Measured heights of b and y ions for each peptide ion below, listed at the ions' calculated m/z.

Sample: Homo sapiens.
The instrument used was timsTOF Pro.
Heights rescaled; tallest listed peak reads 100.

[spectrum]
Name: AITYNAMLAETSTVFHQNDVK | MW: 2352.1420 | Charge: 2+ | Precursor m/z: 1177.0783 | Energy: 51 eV
246.181=24 = y2+
286.176=100 = b3+
361.208=11 = y3+
449.239=29 = b4+
475.251=50 = y4+
563.282=47 = b5+
603.310=40 = y5+
634.320=36 = b6+
740.369=36 = y6+
765.360=27 = b7+
878.444=24 = b8+
887.437=38 = y7+
949.481=21 = b9+
986.505=9 = y8+
1087.553=11 = y9+
1174.585=75 = y10+
1179.571=76 = b11+
1275.633=31 = y11+
1404.675=38 = y12+
1475.713=41 = y13+

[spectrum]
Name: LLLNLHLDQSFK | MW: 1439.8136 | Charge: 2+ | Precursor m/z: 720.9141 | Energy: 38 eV
227.175=54 = b2+
340.259=65 = b3+
381.213=82 = y3+
454.302=88 = b4+
509.272=100 = y4+
567.386=62 = b5+
624.299=90 = y5+
704.445=79 = b6+
737.383=68 = y6+
817.529=38 = b7+
874.442=61 = y7+
932.556=28 = b8+
987.526=50 = y8+
1060.615=55 = b9+
1101.569=24 = y9+
1214.653=25 = y10+

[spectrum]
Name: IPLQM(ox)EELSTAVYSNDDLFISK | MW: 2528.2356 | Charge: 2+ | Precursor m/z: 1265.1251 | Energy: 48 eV
452.287=84 = b4+
607.381=96 = y5+
722.408=26 = y6+
857.407=37 = b7+
970.491=100 = b8+
1038.510=18 = y9+
1158.571=51 = b10+
1201.573=86 = y10+
1328.677=40 = b12+

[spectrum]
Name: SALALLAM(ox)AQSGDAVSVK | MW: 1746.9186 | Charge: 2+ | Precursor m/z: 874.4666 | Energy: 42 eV
272.160=74 = b3+
343.198=92 = b4+
456.282=39 = b5+
569.366=76 = b6+
640.403=87 = b7+
675.367=100 = y7+
762.399=82 = y8+
787.438=85 = b8+
858.475=73 = b9+
890.458=79 = y9+
961.495=63 = y10+
1108.530=42 = y11+
1179.567=47 = y12+
1292.651=37 = y13+
1405.736=32 = y14+

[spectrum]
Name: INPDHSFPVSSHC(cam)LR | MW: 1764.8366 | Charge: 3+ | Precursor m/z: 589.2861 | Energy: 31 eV
228.134=13 = b2+
288.203=38 = y2+
293.150=43 = y4++
332.656=43 = b6++
336.666=75 = y5++
406.190=43 = b7++
440.214=61 = b4+
448.234=51 = y3+
478.243=40 = y8++
551.777=30 = y9++
577.273=41 = b5+
585.293=77 = y4+
591.283=35 = b11++
595.293=33 = y10++
663.822=60 = y11++
664.305=72 = b6+
672.325=25 = y5+
721.336=30 = y12++
759.357=100 = y6+
769.862=42 = y13++
796.370=34 = b14++
811.373=65 = b7+
826.884=32 = y14++
858.425=37 = y7+
955.478=64 = y8+
1007.495=14 = b9+
1094.526=13 = b10+
1102.546=6 = y9+
1189.578=14 = y10+

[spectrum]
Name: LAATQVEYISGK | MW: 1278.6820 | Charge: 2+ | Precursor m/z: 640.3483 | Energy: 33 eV
357.213=33 = b4+
404.250=79 = y4+
567.314=57 = y5+
696.356=100 = y6+
795.425=74 = y7+
923.483=89 = y8+
1095.568=53 = y10+
1166.605=47 = y11+

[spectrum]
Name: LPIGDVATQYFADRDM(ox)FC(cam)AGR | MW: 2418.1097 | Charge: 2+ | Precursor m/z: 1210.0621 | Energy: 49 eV
496.277=75 = b5+
610.277=93 = y5+
757.312=43 = y6+
1028.440=75 = y8+
1058.552=61 = b10+
1391.684=100 = b13+